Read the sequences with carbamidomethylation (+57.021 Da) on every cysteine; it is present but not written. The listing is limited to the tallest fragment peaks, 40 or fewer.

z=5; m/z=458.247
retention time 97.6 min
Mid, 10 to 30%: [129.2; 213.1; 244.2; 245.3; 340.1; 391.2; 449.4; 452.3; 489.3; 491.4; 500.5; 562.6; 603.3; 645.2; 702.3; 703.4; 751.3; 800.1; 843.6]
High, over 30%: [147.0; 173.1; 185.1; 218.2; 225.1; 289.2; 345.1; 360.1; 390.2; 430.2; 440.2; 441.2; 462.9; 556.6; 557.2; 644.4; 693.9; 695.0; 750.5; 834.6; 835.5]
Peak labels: 147.0 -> y1, 218.2 -> y2, 289.2 -> y3, 390.2 -> y4, 489.3 -> y5, 245.3 -> y5^2, 225.1 -> b2, 340.1 -> b3, 440.2 -> b8^2, 644.4 -> b11^2, 430.2 -> b11^3, 693.9 -> b12^2, 462.9 -> b12^3, 750.5 -> b13^2, 800.1 -> b14^2, 843.6 -> b15^2, 562.6 -> b15^3, 129.2 -> y1-18, 834.6 -> b15-18^2, 391.2 -> y4 13C
Putative IDs:
1. SHDPEEAIRHDVIVSIVTAAK (prob. 99%)
Modifications: none; Formula: C99H163N29O33; Theoretical neutral mass: 2286.1968 Da; Matched intensity: 59%; Cleavages seen: 13 of 20; Species: Mus musculus; Observed mass: 2286.199 Da; Order taken from the database: S1-H2, P4-I8, R9-D11

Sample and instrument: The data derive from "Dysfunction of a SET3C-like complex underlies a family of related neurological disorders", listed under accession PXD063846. Organism(s): Mus musculus. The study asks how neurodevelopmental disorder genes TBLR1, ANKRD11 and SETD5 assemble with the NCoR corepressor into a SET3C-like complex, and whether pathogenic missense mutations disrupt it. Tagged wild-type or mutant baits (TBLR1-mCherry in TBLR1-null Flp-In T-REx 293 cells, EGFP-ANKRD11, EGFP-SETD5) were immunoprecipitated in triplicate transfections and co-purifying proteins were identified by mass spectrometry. Sample details: material: cells; treatment: bait: wild-type EGFP-ANKRD11. Protease: trypsin. Ion dissociation was performed by HCD. The fragment scans are low resolution (about ±0.5 m/z).